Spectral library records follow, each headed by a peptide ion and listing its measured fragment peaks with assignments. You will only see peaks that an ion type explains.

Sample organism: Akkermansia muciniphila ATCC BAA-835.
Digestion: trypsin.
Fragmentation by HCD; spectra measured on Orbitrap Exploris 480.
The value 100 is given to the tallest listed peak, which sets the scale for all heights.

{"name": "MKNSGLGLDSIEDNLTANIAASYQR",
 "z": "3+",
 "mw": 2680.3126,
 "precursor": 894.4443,
 "x": [101.071, 136.075, 175.119, 553.275, 624.309, 631.324, 695.348, 737.844, 785.390, 794.388, 801.422, 808.431, 836.401, 871.419, 883.434, 888.447, 916.465, 922.474, 937.446, 976.488, 985.486, 993.509, 1073.535, 1077.540, 1094.561, 1116.569],
 "abundance": [12, 15, 15, 26, 41, 12, 100, 9, 10, 12, 10, 22, 8, 7, 9, 8, 12, 43, 7, 9, 9, 39, 8, 13, 54, 12],
 "ion": ["Imm-Q", "Imm-Y", "y1+", "y4+", "y5+", "b6+", "y6+", "b14++", "b15-H2O++", "b15++", "b8+", "y7+", "b16-NH3++", "b17-H2O++", "y16++", "prec-H2O+++", "b9+", "y8+", "b18++", "y9-NH3+", "b10-H2O+", "y9+", "y20-H2O++", "y10-NH3+", "y10+", "b11+"]}
Confidence in the match: almost certain